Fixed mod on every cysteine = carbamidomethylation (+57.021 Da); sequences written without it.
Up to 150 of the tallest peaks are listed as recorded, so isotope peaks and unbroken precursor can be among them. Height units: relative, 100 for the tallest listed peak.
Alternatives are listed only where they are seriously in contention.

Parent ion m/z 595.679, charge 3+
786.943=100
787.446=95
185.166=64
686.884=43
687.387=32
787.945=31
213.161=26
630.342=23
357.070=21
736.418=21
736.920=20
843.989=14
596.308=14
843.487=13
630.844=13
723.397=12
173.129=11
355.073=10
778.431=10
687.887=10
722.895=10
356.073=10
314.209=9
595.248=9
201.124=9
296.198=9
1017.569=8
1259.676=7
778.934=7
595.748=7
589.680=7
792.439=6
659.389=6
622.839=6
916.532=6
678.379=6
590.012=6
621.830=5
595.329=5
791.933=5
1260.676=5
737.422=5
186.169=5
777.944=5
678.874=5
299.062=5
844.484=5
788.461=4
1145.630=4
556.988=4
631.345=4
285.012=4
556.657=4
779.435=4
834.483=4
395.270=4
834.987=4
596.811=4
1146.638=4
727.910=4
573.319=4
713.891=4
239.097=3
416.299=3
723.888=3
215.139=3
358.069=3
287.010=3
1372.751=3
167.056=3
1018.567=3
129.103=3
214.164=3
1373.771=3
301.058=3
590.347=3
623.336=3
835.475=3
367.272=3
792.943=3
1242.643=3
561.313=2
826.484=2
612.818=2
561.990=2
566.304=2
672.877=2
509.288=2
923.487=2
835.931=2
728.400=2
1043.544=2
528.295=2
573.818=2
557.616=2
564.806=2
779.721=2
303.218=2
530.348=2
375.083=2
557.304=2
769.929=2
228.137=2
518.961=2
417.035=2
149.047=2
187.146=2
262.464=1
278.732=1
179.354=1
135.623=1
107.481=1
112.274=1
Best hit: VLTVINQTQ[+0.9840]KENLRK
Confidence in the match: medium, 75%
Not ruled out: another sequence or form (very low, 25%)
Interpreted peaks:
y1-H2O 129.103
internal-TV-CO 173.129
a2 185.166
a2 M+1 186.169
internal-LT-CO 187.146
internal-TV 201.124
b2 213.161
b2 M+1 214.164
internal-LT 215.139
internal-IN 228.137
b3-H2O 296.198
y2 303.218
b3 314.209
b4-H2O 395.270
y3 416.299
y8^2 509.288
y4 530.348
y9-NH3^2 564.806
y9^2 573.319
y9^2 M+1 573.818
precursor-H2O^3 589.680
precursor-H2O^3 M+1 590.012
precursor-H2O^3 M+2 590.347
y10-NH3^2 621.830
y10^2 630.342
y10^2 M+1 630.844
y10^2 M+2 631.345
y5 659.389
y11-NH3^2 678.379
y11-NH3^2 M+1 678.874
y11^2 686.884
y11^2 M+1 687.387
y11^2 M+2 687.887
y12-NH3^2 727.910
y12^2 736.418
y12^2 M+1 736.920
y12^2 M+2 737.422
y13-H2O^2 777.944
y13-NH3^2 778.431
y13-NH3^2 M+1 778.934
y13-NH3^2 M+2 779.435
y13^2 786.943
y13^2 M+1 787.446
y13^2 M+2 787.945
y14-H2O^2 834.483
y14-H2O^2 M+1 834.987
y14^2 843.487
y14^2 M+1 843.989
y14^2 M+2 844.484
y7 916.532
y8 1017.569
y8 M+1 1018.567
y9 1145.630
y9 M+1 1146.638
y10-NH3 1242.643
y10 1259.676
y10 M+1 1260.676
y11 1372.751

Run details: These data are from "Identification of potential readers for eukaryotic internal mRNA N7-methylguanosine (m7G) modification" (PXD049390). Taxonomy: Homo sapiens. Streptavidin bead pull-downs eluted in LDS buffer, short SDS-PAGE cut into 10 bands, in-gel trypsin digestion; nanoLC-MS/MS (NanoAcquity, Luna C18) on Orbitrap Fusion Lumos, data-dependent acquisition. Conditions of this sample: strain: HepG2; material: cell lysate; extract: biotinylated RNA probe streptavidin pull-down; fraction: gel band 07. The peptides come from proteins digested with trypsin. The instrument used was Orbitrap Fusion Lumos.